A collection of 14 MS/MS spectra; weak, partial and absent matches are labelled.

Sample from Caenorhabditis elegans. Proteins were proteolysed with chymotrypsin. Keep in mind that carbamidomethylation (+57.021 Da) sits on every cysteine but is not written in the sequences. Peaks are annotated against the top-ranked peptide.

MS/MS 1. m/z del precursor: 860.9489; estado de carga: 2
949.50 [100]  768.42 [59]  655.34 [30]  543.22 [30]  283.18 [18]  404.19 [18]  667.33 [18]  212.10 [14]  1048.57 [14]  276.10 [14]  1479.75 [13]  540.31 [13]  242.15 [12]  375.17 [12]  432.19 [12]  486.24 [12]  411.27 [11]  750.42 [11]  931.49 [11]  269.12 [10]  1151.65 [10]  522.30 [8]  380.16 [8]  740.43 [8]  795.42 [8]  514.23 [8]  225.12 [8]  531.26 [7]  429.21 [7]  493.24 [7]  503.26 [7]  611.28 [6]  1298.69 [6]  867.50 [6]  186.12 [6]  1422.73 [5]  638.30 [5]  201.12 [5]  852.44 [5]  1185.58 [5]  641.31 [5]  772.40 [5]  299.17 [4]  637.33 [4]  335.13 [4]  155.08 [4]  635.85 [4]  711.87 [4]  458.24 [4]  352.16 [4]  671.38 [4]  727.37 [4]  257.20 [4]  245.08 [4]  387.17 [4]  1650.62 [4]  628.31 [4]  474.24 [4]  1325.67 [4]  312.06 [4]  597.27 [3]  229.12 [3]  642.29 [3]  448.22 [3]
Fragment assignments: 667.33 = y_5+ | 795.42 = y_6+ | 852.44 = y_7+ | 949.50 = y_8+ | 1048.57 = y_9+ | 1325.67 = y_11+ | 1422.73 = y_12+ | 711.87 = y_12++ | 1479.75 = y_13+ | 242.15 = b_2+ | 299.17 = b_3+ | 772.40 = b_7+ | 931.49 = y_8-H2O+ | 225.12 = b_2-NH3+ | 493.24 = b_5-NH3+ | 269.12 = GPN internal | 283.18 = PGK internal | 375.17 = PNY internal | 411.27 = PGKK internal | 432.19 = GPNY internal | 474.24 = PNYV internal | 540.31 = PGKKE internal | 628.31 = PNYVPG internal | 655.34 = PGKKED internal
Hits: {"IQGPNYVPGKKEDLY": "99%"}
PTMs: none; Formula: C79H121N19O24; Explained intensity: 50%; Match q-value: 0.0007; Organism: Caenorhabditis elegans

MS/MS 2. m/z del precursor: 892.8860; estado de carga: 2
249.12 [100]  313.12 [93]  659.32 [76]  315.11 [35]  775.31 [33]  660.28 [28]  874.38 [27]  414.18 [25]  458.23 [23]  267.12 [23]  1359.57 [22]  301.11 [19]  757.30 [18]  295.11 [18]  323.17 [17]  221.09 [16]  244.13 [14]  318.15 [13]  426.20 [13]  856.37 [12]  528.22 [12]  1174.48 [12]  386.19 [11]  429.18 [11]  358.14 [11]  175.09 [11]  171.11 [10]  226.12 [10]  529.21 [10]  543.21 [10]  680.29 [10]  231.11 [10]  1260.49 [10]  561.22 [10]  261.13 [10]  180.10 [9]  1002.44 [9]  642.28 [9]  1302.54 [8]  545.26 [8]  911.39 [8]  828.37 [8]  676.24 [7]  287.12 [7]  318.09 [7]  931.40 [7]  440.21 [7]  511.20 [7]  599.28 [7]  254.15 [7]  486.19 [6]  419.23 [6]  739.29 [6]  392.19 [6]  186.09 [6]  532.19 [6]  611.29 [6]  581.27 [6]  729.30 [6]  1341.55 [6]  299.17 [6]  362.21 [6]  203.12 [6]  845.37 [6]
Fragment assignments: 313.12 = y_2+ | 426.20 = y_3+ | 611.29 = y_5+ | 911.39 = y_9+ | 458.23 = b_4+ | 545.26 = b_5+ | 660.28 = b_6+ | 775.31 = b_7+ | 874.38 = b_8+ | 931.40 = b_9+ | 1002.44 = b_10+ | 1174.48 = b_12+ | 1302.54 = b_13+ | 1359.57 = b_14+ | 680.29 = b_14++ | 249.12 = y_2-CH4SO+ | 295.11 = y_2-H2O+ | 362.21 = y_3-CH4SO+ | 419.23 = y_4-CH4SO+ | 440.21 = b_4-H2O+ | 642.28 = b_6-H2O+ | 757.30 = b_7-H2O+ | 856.37 = b_8-H2O+ | 429.18 = b_8-NH3++ | 1341.55 = b_14-H2O+ | 186.09 = GAG internal | 299.17 = QGI internal | 301.11 = GDQ internal | 318.09 = DSD internal | 318.15 = GIM[Oxidation] internal | 358.14 = GDQG internal
Hits: {"VDKDSDDVGAGDQGIM[Oxidation]F": "99%"}
PTMs: oxidation on M16; Formula: C73H113N19O31S; Explained intensity: 57%; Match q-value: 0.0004

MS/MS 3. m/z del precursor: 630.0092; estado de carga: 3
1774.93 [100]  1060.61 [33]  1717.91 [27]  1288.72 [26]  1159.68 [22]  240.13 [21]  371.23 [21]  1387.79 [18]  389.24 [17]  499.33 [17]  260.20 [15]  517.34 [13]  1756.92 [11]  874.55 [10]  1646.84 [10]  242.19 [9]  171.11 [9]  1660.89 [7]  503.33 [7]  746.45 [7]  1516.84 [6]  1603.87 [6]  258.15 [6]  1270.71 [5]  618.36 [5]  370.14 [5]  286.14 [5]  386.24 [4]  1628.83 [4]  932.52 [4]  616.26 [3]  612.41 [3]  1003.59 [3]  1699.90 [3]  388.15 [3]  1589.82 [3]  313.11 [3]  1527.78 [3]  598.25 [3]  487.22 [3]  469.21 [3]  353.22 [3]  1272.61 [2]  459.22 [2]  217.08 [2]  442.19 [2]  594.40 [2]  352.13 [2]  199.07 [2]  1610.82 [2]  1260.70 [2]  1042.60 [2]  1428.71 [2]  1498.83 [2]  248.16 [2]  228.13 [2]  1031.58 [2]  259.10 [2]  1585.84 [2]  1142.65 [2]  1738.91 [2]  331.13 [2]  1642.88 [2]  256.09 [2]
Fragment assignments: no assignments
Hits: no confident match

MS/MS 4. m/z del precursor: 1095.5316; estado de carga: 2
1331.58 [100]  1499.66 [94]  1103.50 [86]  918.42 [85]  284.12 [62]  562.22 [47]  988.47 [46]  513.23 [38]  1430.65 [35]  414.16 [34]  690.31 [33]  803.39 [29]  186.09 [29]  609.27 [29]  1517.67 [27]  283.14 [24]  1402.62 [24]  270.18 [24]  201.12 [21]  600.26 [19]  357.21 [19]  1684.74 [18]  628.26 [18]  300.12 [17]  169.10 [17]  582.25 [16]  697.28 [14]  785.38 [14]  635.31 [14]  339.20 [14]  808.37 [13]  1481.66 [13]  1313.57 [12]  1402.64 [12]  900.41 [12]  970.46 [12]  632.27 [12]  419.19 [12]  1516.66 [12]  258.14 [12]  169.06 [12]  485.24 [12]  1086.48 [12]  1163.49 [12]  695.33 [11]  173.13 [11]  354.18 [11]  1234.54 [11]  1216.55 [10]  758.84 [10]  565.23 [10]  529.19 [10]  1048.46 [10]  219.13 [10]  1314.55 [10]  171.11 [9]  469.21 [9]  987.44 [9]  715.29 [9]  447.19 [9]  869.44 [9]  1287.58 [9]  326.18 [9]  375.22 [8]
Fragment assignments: 219.13 = y_2+ | 375.22 = y_4+ | 186.09 = b_2+ | 283.14 = b_3+ | 354.18 = b_4+ | 469.21 = b_5+ | 632.27 = b_6+ | 988.47 = b_9+ | 1103.50 = b_10+ | 1287.58 = b_12+ | 1402.62 = b_13+ | 1516.66 = b_14+ | 758.84 = b_14++ | 808.37 = b_15++ | 201.12 = y_2-H2O+ | 258.14 = y_3-H2O+ | 357.21 = y_4-H2O+ | 169.06 = b_2-NH3+ | 970.46 = b_9-H2O+ | 1086.48 = b_10-NH3+ | 1684.74 = b_16-H2O+ | 326.18 = a_4+ | 270.18 = IVG internal | 284.12 = PAD internal | 300.12 = DPS internal | 414.16 = PSDN internal | 447.19 = PADY internal | 513.23 = PSDNV internal | 562.22 = PADYD internal | 600.26 = PSDNVS internal | 690.31 = PADYDK internal
Hits: {"ANPADYDKIDPSDNVSIVGLS": "99%"}
PTMs: none; Formula: C94H148N24O36; Explained intensity: 50%; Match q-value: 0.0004; Organism: Caenorhabditis elegans

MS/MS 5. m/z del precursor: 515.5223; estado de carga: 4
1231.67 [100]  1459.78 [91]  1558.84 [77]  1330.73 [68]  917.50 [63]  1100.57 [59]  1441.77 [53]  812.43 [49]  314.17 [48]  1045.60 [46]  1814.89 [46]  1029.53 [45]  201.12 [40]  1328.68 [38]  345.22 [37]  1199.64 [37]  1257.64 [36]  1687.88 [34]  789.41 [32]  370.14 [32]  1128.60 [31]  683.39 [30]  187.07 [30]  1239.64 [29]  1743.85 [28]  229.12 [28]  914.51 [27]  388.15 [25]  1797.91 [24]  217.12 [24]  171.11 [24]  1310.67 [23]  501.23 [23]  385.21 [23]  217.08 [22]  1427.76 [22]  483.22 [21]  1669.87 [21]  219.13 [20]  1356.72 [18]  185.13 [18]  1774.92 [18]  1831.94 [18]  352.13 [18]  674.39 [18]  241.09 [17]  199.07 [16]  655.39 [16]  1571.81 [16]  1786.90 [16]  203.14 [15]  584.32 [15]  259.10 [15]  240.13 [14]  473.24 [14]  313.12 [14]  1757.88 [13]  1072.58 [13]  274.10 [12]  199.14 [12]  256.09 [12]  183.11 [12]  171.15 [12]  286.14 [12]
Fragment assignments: 203.14 = y_2+ | 674.39 = y_6+ | 789.41 = y_7+ | 917.50 = y_8+ | 1045.60 = y_9+ | 1231.67 = y_11+ | 1330.73 = y_12+ | 1459.78 = y_13+ | 1558.84 = y_14+ | 1687.88 = y_15+ | 1774.92 = y_16+ | 1831.94 = y_17+ | 171.11 = b_2+ | 501.23 = b_6+ | 185.13 = y_2-H2O+ | 1441.77 = y_13-H2O+ | 1669.87 = y_15-H2O+ | 483.22 = b_6-H2O+ | 812.43 = b_16-NH3++ | 473.24 = a_6+ | 183.11 = VT-H2O internal | 187.07 = GE internal | 199.07 = SE-H2O internal | 201.12 = VT internal | 217.08 = SE internal | 229.12 = EV internal | 256.09 = GSE-H2O internal | 259.10 = GGGS internal | 274.10 = GSE internal | 286.14 = EVG internal | 385.21 = VEVG internal
Hits: {"IGGGSEVEVGEKKDRVTDAL": "99%"}
PTMs: none; Formula: C86H147N25O33; Explained intensity: 54%; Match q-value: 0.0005

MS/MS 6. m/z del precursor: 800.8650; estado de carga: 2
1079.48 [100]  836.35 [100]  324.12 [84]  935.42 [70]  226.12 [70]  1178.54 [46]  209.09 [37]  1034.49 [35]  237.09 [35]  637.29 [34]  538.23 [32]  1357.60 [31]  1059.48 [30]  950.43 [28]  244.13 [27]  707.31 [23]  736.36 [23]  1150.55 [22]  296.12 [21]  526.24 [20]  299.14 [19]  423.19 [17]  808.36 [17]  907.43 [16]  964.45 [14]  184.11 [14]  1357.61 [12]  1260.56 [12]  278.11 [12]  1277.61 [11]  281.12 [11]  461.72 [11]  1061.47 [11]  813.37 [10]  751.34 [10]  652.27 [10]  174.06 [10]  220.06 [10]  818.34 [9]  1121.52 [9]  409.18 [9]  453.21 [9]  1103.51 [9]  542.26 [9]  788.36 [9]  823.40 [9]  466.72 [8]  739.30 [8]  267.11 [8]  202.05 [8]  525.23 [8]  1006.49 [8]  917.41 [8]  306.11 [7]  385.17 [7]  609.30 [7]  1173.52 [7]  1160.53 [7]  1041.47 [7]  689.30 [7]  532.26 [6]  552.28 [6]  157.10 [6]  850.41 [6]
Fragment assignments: 237.09 = y_1+ | 324.12 = y_2+ | 423.19 = y_3+ | 788.36 = y_6+ | 1059.48 = y_9+ | 1173.52 = y_10+ | 1260.56 = y_11+ | 1357.60 = y_12+ | 244.13 = b_2+ | 542.26 = b_5+ | 813.37 = b_8+ | 950.43 = b_9+ | 1079.48 = b_10+ | 1178.54 = b_11+ | 1277.61 = b_12+ | 306.11 = y_2-H2O+ | 1041.47 = y_9-H2O+ | 226.12 = b_2-H2O+ | 525.23 = b_5-NH3+ | 466.72 = b_9-H2O++ | 1061.47 = b_10-H2O+ | 1160.53 = b_11-H2O+ | 1150.55 = a_11+ | 267.11 = HE internal | 281.12 = PSN-H2O internal | 299.14 = PSN internal | 409.18 = PSSH internal | 453.21 = SHEV internal | 538.23 = PSSHE internal | 637.29 = PSSHEV internal
Hits: {"DKPSNPSSHEVVSW[Dioxidation]": "90%"}
PTMs: dioxidation on W14; Formula: C68H101N19O26; Explained intensity: 55%; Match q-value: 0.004; Organism: Caenorhabditis elegans

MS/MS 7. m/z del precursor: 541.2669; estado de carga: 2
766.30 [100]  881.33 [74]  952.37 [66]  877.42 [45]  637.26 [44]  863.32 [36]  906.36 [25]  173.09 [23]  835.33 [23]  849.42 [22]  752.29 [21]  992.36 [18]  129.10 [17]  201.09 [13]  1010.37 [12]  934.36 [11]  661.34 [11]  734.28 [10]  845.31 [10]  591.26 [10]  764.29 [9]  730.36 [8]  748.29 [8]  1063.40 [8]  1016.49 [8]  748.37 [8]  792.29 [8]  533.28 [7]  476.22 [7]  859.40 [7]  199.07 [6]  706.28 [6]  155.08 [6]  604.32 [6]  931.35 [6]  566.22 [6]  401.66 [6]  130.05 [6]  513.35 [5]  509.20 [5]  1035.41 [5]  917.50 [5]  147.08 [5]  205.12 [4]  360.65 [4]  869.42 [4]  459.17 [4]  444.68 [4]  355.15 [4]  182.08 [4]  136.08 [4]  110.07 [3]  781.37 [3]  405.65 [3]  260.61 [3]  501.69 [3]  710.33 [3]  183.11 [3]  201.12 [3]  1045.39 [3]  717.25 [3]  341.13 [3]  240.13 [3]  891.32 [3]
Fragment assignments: 205.12 = y_2+ | 533.28 = b_4+ | 604.32 = b_5+ | 661.34 = b_6+ | 748.37 = b_7+ | 877.42 = b_8+ | 730.36 = b_7-H2O+ | 859.40 = b_8-H2O+ | 849.42 = a_8+
Hits: {"RFTQAGSEVS": "90%"}
PTMs: none; Formula: C45H72N14O17; Explained intensity: 15%; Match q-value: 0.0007; Organism: Caenorhabditis elegans

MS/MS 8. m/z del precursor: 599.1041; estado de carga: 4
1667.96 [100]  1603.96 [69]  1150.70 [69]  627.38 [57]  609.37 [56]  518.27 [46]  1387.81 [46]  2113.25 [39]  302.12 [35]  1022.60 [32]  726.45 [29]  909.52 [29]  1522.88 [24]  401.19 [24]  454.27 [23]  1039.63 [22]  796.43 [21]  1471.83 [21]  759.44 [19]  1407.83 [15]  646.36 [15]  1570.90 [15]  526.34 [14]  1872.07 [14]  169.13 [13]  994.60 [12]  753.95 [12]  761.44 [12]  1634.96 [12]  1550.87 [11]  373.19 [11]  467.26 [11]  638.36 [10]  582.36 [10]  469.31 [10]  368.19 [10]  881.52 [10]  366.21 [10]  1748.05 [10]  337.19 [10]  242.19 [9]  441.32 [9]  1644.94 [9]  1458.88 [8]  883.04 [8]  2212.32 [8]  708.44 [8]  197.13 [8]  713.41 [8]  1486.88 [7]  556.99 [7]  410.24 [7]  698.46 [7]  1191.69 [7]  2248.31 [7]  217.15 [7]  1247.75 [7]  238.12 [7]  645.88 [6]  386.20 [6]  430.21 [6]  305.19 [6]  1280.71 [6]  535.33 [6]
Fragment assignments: 217.15 = y_2+ | 518.27 = y_5+ | 646.36 = y_6+ | 759.44 = y_7+ | 1471.83 = y_14+ | 1570.90 = y_15+ | 1667.96 = y_16+ | 242.19 = b_2+ | 469.31 = b_5+ | 526.34 = b_6+ | 627.38 = b_7+ | 726.45 = b_8+ | 761.44 = b_16++ | 1634.96 = b_17+ | 1748.05 = b_18+ | 454.27 = y_5-CH4SO+ | 582.36 = y_6-CH4SO+ | 1407.83 = y_14-CH4SO+ | 1603.96 = y_16-CH4SO+ | 609.37 = b_7-H2O+ | 305.19 = b_7-H2O++ | 708.44 = b_8-H2O+ | 2113.25 = b_22-CH4SO+ | 2212.32 = b_23-CH4SO+ | 441.32 = a_5+ | 698.46 = a_8+ | 302.12 = PGM[Oxidation] internal | 401.19 = PGM[Oxidation]V internal | 430.21 = KPGM[Oxidation] internal | 638.36 = PVGRVE internal
Hits: {"KIGGIGTVPVGRVETGIIKPGM[Oxidation]VV": "98%"}
PTMs: oxidation on M22; Formula: C107H189N29O30S; Explained intensity: 59%; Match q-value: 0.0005; Organism: Caenorhabditis elegans

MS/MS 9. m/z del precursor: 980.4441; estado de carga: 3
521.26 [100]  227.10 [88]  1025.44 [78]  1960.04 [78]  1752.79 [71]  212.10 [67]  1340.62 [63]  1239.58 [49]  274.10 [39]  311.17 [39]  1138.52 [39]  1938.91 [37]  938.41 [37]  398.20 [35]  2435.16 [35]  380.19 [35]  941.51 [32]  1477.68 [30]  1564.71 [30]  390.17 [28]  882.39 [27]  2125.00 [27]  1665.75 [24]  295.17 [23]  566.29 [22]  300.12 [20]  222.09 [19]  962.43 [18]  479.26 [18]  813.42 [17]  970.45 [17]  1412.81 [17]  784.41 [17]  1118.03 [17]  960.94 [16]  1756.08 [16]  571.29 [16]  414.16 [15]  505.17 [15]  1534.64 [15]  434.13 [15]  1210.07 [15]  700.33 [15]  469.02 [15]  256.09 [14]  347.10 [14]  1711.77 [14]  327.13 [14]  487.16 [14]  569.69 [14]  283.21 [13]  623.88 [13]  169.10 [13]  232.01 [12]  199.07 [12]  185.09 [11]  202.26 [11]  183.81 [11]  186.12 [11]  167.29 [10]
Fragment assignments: 938.41 = y_12+ | 1025.44 = y_13+ | 1138.52 = y_14+ | 1239.58 = y_15+ | 1340.62 = y_16+ | 1477.68 = y_17+ | 1564.71 = y_18+ | 1665.75 = y_19+ | 1752.79 = y_20+ | 1938.91 = y_22+ | 2125.00 = y_24+ | 2435.16 = y_27+ | 274.10 = b_3+ | 434.13 = b_4+ | 505.17 = b_5+ | 960.94 = y_22-H2O++ | 256.09 = b_3-H2O+ | 487.16 = b_5-H2O+ | 311.17 = PNV internal | 347.10 = GEC internal | 398.20 = PNVS internal
Hits: {"SGECAPNVSVSVSTSHTTISGGGSRGGGGGGY": "90%"}
PTMs: only the fixed ones; Formula: C117H187N39O48S; Explained intensity: 44%; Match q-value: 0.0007; Organism: Homo sapiens

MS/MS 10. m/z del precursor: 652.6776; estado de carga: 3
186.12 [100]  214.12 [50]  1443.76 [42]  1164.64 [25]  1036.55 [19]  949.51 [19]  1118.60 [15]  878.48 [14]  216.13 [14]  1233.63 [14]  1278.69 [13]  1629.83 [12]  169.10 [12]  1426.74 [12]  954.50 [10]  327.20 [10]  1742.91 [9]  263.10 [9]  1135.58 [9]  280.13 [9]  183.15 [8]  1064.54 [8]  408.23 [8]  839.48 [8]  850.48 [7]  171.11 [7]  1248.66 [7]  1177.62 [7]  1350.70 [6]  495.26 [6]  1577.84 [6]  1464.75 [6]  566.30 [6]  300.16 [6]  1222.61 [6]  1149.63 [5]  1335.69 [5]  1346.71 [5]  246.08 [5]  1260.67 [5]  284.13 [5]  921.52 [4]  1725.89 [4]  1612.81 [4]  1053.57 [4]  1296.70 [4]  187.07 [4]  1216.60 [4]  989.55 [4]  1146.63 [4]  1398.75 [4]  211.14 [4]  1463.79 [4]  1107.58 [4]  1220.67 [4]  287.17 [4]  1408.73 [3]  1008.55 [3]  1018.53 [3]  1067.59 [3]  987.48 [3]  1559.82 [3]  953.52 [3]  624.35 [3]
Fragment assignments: 280.13 = y_2+ | 408.23 = y_3+ | 495.26 = y_4+ | 566.30 = y_5+ | 1118.60 = y_10+ | 1233.63 = y_11+ | 1346.71 = y_12+ | 1443.76 = y_13+ | 1629.83 = y_15+ | 1742.91 = y_16+ | 214.12 = b_2+ | 327.20 = b_3+ | 263.10 = y_2-NH3+ | 1216.60 = y_11-NH3+ | 1426.74 = y_13-NH3+ | 1612.81 = y_15-NH3+ | 1725.89 = y_16-NH3+ | 186.12 = a_2+ | 171.11 = IG internal | 183.15 = PI-CO internal | 187.07 = GE internal | 211.14 = PI internal | 216.13 = SK internal | 284.13 = GEP internal | 287.17 = ASK internal | 300.16 = IGE internal
Hits: {"NVIGEPIDERGPIASKNF": "99%"}
PTMs: none; Formula: C86H138N24O28; Explained intensity: 58%; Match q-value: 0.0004; Organism: Caenorhabditis elegans

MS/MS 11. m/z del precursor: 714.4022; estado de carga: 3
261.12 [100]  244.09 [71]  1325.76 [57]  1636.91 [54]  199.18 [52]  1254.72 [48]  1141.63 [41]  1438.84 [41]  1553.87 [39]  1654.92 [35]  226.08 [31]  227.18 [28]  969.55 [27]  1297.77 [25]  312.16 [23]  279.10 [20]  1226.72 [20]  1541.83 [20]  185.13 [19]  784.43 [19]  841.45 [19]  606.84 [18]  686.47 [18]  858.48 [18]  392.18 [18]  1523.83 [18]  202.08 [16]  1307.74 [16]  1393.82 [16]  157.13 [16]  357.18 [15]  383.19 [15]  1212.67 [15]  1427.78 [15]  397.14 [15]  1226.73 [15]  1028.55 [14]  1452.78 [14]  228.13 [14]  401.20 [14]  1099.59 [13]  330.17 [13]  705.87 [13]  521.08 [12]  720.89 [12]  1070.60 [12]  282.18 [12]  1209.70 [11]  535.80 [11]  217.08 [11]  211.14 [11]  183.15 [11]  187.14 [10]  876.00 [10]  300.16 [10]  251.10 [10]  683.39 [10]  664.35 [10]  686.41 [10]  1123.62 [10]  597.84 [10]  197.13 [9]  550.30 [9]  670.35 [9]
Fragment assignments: 261.12 = y_2+ | 227.18 = b_2+ | 683.39 = b_6+ | 784.43 = b_7+ | 841.45 = b_8+ | 969.55 = b_9+ | 1070.60 = b_10+ | 535.80 = b_10++ | 1141.63 = b_11+ | 1254.72 = b_12+ | 1325.76 = b_13+ | 1438.84 = b_14+ | 1553.87 = b_15+ | 1654.92 = b_16+ | 244.09 = y_2-NH3+ | 357.18 = y_3-NH3+ | 1123.62 = b_11-H2O+ | 1307.74 = b_13-H2O+ | 1636.91 = b_16-H2O+ | 199.18 = a_2+ | 1226.72 = a_12+ | 1297.77 = a_13+ | 157.13 = AI-CO internal | 185.13 = AI internal | 217.08 = DT internal | 228.13 = IN internal | 300.16 = AID internal | 312.16 = IDT-H2O internal | 330.17 = IDT internal | 401.20 = AIDT internal
Hits: {"IIGDRQTGKTAIAIDTIINQ": "99%"}
PTMs: none; Formula: C92H161N27O31; Explained intensity: 65%; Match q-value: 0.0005; Organism: Caenorhabditis elegans

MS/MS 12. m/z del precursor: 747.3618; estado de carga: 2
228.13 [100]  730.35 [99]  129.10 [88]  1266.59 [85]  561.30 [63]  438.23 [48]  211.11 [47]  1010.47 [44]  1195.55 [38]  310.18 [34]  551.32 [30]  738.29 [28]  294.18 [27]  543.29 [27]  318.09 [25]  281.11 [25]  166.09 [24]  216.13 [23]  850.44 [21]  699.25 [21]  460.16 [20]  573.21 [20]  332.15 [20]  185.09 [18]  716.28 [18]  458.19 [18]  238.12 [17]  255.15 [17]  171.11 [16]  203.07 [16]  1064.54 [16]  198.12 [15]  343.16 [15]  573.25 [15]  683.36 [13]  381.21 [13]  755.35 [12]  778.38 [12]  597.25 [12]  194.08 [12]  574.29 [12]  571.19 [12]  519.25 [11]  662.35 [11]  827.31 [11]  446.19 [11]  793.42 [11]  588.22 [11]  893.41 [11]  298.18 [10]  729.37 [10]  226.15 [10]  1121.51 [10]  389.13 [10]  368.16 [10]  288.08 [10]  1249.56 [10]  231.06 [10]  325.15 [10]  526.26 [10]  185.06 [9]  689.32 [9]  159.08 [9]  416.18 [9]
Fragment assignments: 166.09 = y_1+ | 294.18 = y_2+ | 381.21 = y_3+ | 438.23 = y_4+ | 551.32 = y_5+ | 793.42 = y_7+ | 850.44 = y_8+ | 1010.47 = y_9+ | 1195.55 = y_11+ | 1266.59 = y_12+ | 228.13 = b_2+ | 662.35 = y_6-NH3+ | 1121.51 = y_10-NH3+ | 1249.56 = y_12-NH3+ | 211.11 = b_2-NH3+ | 460.16 = QCGN internal
Hits: {"VQAGQCGNQIGSKF": "99%"}
PTMs: only the fixed ones; Formula: C62H100N20O21S; Explained intensity: 37%; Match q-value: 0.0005

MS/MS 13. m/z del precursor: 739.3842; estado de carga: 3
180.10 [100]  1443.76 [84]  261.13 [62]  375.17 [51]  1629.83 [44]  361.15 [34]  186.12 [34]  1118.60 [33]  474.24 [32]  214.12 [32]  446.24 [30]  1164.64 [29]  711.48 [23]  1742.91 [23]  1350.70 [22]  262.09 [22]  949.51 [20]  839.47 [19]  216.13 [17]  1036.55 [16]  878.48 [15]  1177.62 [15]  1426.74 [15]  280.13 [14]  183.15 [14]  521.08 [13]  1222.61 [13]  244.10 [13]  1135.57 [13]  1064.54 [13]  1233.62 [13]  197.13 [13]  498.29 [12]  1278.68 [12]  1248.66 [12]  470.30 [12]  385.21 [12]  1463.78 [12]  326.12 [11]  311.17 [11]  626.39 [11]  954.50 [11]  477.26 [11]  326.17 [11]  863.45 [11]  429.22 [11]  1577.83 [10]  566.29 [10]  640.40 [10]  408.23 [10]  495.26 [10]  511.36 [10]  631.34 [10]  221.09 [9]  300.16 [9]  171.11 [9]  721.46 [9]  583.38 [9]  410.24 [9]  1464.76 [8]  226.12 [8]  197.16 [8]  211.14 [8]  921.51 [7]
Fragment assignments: 280.13 = y_2+ | 408.23 = y_3+ | 495.26 = y_4+ | 566.29 = y_5+ | 1118.60 = y_10+ | 1233.62 = y_11+ | 1443.76 = y_13+ | 1629.83 = y_15+ | 1742.91 = y_16+ | 261.13 = b_2+ | 375.17 = b_3+ | 474.24 = b_4+ | 1426.74 = y_13-NH3+ | 863.45 = y_16-NH3++ | 197.13 = b_2-CH4SO+ | 311.17 = b_3-CH4SO+ | 410.24 = b_4-CH4SO+ | 446.24 = a_4+ | 300.16 = IGE internal | 326.17 = PID internal | 361.15 = M[Oxidation]NV internal
Hits: {"IM[Oxidation]NVIGEPIDERGPIASKNF": "99%"}
PTMs: oxidation on M2; Formula: C97H158N26O31S; Explained intensity: 43%; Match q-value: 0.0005; Organism: Caenorhabditis elegans

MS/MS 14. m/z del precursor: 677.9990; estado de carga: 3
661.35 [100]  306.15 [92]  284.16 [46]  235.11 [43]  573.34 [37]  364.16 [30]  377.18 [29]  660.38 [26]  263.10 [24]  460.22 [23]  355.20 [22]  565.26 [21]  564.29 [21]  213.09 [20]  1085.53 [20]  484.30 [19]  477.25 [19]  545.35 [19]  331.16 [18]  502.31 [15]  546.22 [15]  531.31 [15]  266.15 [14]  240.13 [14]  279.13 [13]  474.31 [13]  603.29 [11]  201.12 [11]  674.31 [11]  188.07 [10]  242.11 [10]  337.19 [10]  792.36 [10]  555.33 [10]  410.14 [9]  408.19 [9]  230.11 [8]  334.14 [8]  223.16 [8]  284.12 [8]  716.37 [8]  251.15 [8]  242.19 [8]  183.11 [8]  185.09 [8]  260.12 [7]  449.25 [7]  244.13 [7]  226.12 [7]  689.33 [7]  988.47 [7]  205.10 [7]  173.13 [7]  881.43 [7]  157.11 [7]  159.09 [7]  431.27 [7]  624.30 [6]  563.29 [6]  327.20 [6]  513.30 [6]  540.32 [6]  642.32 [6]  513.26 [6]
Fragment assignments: 205.10 = y_1+ | 546.22 = y_4+ | 674.31 = y_5+ | 988.47 = y_8+ | 1085.53 = y_9+ | 355.20 = b_3+ | 240.13 = b_2-H2O+ | 337.19 = b_3-H2O+ | 603.29 = b_5-H2O+ | 716.37 = b_6-H2O+ | 327.20 = a_3+ | 159.09 = imm(W)
Hits: {"EKPEHIPDPDAKKPEDW as its M+1 isotope": "90%"}
PTMs: none; Formula: C91H135N23O30; Explained intensity: 13%; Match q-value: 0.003; Organism: Caenorhabditis elegans